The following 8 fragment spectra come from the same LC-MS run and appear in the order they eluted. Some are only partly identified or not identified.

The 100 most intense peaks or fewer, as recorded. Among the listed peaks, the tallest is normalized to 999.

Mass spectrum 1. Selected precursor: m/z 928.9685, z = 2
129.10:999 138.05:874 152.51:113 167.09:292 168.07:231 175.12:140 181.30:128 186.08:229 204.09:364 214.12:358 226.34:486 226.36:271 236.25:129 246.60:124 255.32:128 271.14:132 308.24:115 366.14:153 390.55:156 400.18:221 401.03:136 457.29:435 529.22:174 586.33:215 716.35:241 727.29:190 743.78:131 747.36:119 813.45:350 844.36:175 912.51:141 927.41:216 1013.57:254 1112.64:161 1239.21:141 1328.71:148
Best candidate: [+57.0215]-VGGEESEVTVGGLEPGRK
Match probability: 0.70
Competing matches: anything else, probability 0.30
Fragment annotation: 129.10: a1+; 214.12: b2+; 271.14: b3+; 400.18: b4+; 457.29: y4+; 529.22: b5+; 586.33: y5+; 727.29: b7-H2O+; 813.45: y8+; 844.36: b8+; 912.51: y9+; 1013.57: y10+; 1112.64: y11+; 1328.71: y13+

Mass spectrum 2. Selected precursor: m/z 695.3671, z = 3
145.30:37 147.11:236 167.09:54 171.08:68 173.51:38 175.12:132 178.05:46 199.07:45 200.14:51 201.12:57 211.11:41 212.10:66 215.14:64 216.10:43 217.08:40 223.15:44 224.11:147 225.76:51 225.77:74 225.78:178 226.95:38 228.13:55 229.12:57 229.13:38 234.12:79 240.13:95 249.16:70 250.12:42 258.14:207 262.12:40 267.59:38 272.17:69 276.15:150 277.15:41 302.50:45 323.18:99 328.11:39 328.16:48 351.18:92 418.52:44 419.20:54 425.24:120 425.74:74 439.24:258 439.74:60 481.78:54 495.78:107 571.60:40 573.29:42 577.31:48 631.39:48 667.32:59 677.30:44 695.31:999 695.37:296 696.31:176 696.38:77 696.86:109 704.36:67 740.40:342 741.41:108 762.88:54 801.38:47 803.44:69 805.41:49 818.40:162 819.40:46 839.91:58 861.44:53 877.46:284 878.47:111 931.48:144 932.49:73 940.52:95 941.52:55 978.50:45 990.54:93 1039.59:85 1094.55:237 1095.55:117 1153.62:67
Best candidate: INNRLEHLYLNNNSIEK
Match probability: 0.99
Mods: none | Chemical formula: C90H146N28O29 | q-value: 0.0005 | Protein match: Prolargin (PRELP, P51888) | Stretches of unproven order: I1-N2, N3-E6, N12-I15
Fragment annotation: 147.11: y1+; 200.14: a2+; 201.12: internal SI; 211.11: b2-NH3+; 228.13: b2+; 249.16: internal LY-CO; 258.14: y2-H2O+; 276.15: y2+; 277.15: internal LY; 439.24: b7++; 439.74: b7++ 13C; 495.78: b8++; 577.31: b9++; 704.36: y6+; 740.40: b6+; 741.41: b6+ 13C; 801.38: y7-NH3+; 818.40: y7+; 819.40: y7+ 13C; 839.91: b14-NH3++; 877.46: b7+; 878.47: b7+ 13C; 931.48: y8+; 932.49: y8+ 13C; 990.54: b8+; 1094.55: y9+; 1095.55: y9+ 13C; 1153.62: b9+

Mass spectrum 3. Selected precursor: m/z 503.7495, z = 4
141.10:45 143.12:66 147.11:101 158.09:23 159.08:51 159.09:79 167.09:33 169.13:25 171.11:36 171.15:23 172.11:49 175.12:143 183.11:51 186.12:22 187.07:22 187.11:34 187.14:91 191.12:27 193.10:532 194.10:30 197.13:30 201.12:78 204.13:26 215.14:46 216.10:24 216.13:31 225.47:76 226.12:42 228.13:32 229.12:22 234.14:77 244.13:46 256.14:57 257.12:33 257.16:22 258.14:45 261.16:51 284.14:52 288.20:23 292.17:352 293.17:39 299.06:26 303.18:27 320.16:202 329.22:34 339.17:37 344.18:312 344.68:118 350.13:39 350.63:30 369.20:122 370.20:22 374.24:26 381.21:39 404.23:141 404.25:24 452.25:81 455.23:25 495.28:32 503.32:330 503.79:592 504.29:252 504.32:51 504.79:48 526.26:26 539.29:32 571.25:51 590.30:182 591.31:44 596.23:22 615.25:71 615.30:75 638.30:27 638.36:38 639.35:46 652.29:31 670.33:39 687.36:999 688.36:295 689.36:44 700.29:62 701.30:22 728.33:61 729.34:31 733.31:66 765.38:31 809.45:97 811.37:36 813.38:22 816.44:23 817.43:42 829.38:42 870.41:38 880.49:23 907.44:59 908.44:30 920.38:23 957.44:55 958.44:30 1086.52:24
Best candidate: IGGDRNDITLSGLESDH[+57.0215]R
Match probability: 0.40
Competing matches: anything else, probability 0.60
Fragment annotation: 143.12: a2+; 158.09: y1-NH3+; 171.11: b2+; 175.12: y1+; 228.13: b3+; 369.20: y2+; 370.20: y2+ 13C; 571.25: y4+; 700.29: y5+; 701.30: y5+ 13C; 728.33: b7+; 729.34: b7+ 13C; 813.38: y6+; 870.41: y7+; 957.44: y8+; 958.44: y8+ 13C

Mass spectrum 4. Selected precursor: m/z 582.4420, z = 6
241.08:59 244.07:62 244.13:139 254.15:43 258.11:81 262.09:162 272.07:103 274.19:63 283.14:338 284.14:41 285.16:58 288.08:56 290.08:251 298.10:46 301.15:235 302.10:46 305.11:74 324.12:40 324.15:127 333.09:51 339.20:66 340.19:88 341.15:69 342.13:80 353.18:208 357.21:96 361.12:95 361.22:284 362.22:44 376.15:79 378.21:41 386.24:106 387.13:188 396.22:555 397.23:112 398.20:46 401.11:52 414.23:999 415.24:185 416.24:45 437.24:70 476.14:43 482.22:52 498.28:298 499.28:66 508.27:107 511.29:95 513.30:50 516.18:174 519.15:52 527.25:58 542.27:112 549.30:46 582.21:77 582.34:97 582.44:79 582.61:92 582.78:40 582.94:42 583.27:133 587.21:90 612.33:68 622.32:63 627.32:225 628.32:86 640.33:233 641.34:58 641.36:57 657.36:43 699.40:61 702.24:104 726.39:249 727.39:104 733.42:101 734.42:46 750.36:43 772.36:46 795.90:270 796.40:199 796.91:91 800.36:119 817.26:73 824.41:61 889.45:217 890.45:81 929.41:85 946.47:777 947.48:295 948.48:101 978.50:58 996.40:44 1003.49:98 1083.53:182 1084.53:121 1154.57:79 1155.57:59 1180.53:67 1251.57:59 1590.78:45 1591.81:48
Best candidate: [+57.0215]-AVGDKLPEC[+57.0215]EADDGC[+57.0215]PKPPEIAHGYVEHSVR
Match probability: 0.35
Competing matches: anything else, probability 0.65
Fragment annotation: 274.19: y2+; 285.16: b3+; 288.08: internal DDG; 301.15: internal GDK; 302.10: internal ADD; 324.15: internal PPE; 333.09: internal DGC[+57.0215]; 340.19: internal LPE; 357.21: internal DKL; 361.12: internal C[+57.0215]EA; 361.22: y3+; 362.22: y3+ 13C; 387.13: internal PEC[+57.0215]; 414.23: internal GDKL; 415.24: internal GDKL 13C; 416.24: internal GDKL 13C2; 437.24: internal PPEI; 476.14: internal C[+57.0215]EAD; 498.28: y4+; 499.28: y4+ 13C; 508.27: internal PPEIA; 516.18: internal PEC[+57.0215]E; 542.27: y9++; 549.30: internal PKPPE; 582.44: p^6; 582.61: p^6 13C; 582.78: p^6 13C2; 582.94: p^6 13C3; 587.21: internal PEC[+57.0215]EA; 627.32: y5+; 641.36: b6+; 702.24: internal PEC[+57.0215]EAD; 726.39: y6+; 727.39: y6+ 13C; 795.90: y14++; 796.40: y14++ 13C; 796.91: y14++ 13C2; 889.45: y7+; 890.45: y7+ 13C; 946.47: y8+; 947.48: y8+ 13C; 948.48: y8+ 13C2; 1083.53: y9+; 1084.53: y9+ 13C; 1154.57: y10+; 1155.57: y10+ 13C

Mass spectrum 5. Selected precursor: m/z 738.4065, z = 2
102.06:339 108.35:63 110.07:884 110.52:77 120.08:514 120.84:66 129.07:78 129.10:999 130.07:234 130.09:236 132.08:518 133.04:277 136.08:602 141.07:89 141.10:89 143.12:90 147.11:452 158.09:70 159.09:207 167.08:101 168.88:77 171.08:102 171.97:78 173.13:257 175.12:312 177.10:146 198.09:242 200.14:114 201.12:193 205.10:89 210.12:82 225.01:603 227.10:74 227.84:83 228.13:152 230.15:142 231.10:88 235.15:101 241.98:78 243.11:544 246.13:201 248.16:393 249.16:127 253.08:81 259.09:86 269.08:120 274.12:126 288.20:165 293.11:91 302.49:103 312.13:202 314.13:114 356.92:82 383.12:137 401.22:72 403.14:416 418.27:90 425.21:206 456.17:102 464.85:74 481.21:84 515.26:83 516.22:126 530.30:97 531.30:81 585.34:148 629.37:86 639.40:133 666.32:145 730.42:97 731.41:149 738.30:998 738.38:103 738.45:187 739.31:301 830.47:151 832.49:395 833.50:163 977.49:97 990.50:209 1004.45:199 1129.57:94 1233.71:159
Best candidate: [+57.0215]-GQC[+57.0215]IKPLFGAVTK
Match probability: 0.75
Competing matches: anything else, probability 0.25
Fragment annotation: 120.08: Imm-F; 129.10: y1-H2O+; 130.09: y1-NH3+; 133.04: Imm-C(cam); 147.11: y1+; 228.13: internal GAV; 230.15: y2-H2O+; 243.11: b2+; 248.16: y2+; 249.16: y2+ 13C; 403.14: b3+; 418.27: y4+; 516.22: b4+; 585.34: internal PLFGAV; 832.49: y8+; 833.50: y8+ 13C; 1233.71: y11+

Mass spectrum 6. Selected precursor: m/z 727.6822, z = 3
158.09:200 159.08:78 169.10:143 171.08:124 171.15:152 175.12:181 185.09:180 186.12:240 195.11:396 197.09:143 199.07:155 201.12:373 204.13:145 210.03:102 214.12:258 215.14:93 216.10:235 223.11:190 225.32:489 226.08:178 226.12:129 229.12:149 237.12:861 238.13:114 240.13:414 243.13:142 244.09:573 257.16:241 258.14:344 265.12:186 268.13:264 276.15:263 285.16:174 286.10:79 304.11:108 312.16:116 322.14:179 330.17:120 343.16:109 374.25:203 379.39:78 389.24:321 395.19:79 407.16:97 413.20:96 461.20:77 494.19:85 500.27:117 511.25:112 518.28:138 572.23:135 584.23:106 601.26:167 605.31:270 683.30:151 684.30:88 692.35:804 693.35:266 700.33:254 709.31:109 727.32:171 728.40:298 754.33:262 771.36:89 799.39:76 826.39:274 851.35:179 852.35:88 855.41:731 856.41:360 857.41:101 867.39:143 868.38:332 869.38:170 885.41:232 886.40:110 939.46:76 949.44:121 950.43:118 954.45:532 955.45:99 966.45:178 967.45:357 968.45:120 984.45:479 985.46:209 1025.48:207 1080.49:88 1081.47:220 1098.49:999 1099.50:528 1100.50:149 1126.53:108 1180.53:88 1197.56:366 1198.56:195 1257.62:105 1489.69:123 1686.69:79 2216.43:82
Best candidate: [+57.0215]-QVKDNENVVNEYSSELEK
Match probability: 0.55
Competing matches: anything else, probability 0.45
Fragment annotation: 158.09: a1+; 186.12: internal NV-CO; 214.12: internal NV; 215.14: internal EL-CO; 216.10: internal NE-CO; 226.08: internal NE-H2O; 243.13: internal EL; 244.09: internal NE; 257.16: a2+; 258.14: y2-H2O+; 268.13: b2-NH3+; 276.15: y2+; 285.16: b2+; 286.10: internal SSE-H2O; 304.11: internal SSE; 312.16: internal SEL-H2O; 330.17: internal SEL; 343.16: internal ENV; 389.24: y3+; 407.16: internal NEY; 494.19: internal NEYS; 500.27: y4-H2O+; 511.25: b4-NH3+; 518.28: y4+; 605.31: y5+; 692.35: y6+; 693.35: y6+ 13C; 754.33: b6-NH3+; 771.36: b6+; 855.41: y7+; 856.41: y7+ 13C; 857.41: a7+; 867.39: b7-H2O+; 868.38: b7-NH3+; 869.38: b7-NH3+ 13C; 885.41: b7+; 966.45: b8-H2O+; 967.45: b8-NH3+; 968.45: b8-NH3+ 13C; 984.45: y8+; 985.46: y8+ 13C; 1080.49: y9-H2O+; 1081.47: y9-NH3+; 1098.49: y9+; 1099.50: y9+ 13C; 1100.50: y9+ 13C2; 1180.53: y10-NH3+; 1197.56: y10+; 1198.56: y10+ 13C; 1489.69: b12+

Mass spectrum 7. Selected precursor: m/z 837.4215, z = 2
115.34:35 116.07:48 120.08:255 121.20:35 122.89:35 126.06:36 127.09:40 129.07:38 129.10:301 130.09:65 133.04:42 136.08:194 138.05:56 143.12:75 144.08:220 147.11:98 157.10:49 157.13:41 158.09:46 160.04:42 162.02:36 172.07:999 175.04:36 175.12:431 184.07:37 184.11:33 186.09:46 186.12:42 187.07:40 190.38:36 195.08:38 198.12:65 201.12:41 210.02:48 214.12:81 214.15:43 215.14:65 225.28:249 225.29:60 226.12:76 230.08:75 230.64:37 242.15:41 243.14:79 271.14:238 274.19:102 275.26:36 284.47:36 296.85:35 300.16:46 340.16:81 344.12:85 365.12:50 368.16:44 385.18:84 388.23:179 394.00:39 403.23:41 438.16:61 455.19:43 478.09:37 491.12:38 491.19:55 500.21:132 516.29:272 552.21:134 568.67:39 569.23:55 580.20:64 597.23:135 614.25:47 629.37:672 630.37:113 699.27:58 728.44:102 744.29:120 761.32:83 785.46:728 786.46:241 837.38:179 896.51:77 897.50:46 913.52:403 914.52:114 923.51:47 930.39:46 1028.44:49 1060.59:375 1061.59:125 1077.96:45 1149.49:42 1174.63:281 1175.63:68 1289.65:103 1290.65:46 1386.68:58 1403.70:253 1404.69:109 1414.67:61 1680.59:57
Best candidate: [+57.0215]-GGVNDNFQGVLQNVR
Match probability: 0.65
Competing matches: anything else, probability 0.35
Fragment annotation: 120.08: Imm-F; 129.10: internal GV-CO; 144.08: a2+; 157.10: internal GV; 158.09: y1-NH3+; 172.07: b2+; 175.12: y1+; 186.09: internal QG; 186.12: internal VN-CO; 214.12: internal VN; 214.15: internal LQ-CO; 230.08: internal ND; 242.15: internal LQ; 243.14: a3+; 271.14: b3+; 274.19: y2+; 344.12: internal NDN; 368.16: b4-NH3+; 385.18: b4+; 388.23: y3+; 491.19: internal NDNF; 500.21: b5+; 516.29: y4+; 597.23: b6-NH3+; 614.25: b6+; 629.37: y5+; 630.37: y5+ 13C; 728.44: y6+; 744.29: b7-NH3+; 761.32: b7+; 785.46: y7+; 786.46: y7+ 13C; 913.52: y8+; 914.52: y8+ 13C; 1028.44: b10-NH3+; 1060.59: y9+; 1061.59: y9+ 13C; 1174.63: y10+; 1175.63: y10+ 13C; 1289.65: y11+; 1290.65: y11+ 13C; 1386.68: y12-NH3+; 1403.70: y12+

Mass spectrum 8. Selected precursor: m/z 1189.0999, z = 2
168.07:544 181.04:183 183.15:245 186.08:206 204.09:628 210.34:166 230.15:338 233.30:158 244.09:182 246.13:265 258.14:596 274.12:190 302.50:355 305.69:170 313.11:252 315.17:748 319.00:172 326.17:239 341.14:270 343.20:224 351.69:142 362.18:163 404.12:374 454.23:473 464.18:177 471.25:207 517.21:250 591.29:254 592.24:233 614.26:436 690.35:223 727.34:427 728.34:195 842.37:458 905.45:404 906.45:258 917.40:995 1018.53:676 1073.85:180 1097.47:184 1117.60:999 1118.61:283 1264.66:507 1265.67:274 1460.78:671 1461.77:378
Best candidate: [+57.0215]-SLGLPENHIVFPVPIDQC[+57.0215]IDG
Match probability: 0.35
Competing matches: anything else, probability 0.65
Fragment annotation: 230.15: a2+; 244.09: internal EN; 246.13: internal C[+57.0215]I-CO; 258.14: b2+; 274.12: internal C[+57.0215]I; 315.17: b3+; 326.17: internal PID; 341.14: internal PEN; 404.12: internal DQC[+57.0215]; 454.23: internal LPEN; 464.18: y4+; 517.21: internal IDQC[+57.0215]; 591.29: internal PENHI; 592.24: y5+; 614.26: internal PIDQC[+57.0215]; 690.35: internal PENHIV; 727.34: internal PIDQC[+57.0215]I; 728.34: internal PIDQC[+57.0215]I 13C; 905.45: b8+; 906.45: b8+ 13C; 917.40: y8+; 1018.53: b9+; 1117.60: b10+; 1118.61: b10+ 13C; 1264.66: b11+; 1265.67: b11+ 13C; 1460.78: b13+; 1461.77: b13+ 13C

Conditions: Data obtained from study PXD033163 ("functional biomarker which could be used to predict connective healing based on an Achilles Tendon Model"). Sample species: Homo sapiens. Sample details: material: Achilles tendon biopsy; clinical group: acute Achilles tendon rupture; method: C18 nanoLC, Q Exactive HF, data-dependent HCD. The peptides result from digestion with trypsin. Dissociation method: HCD.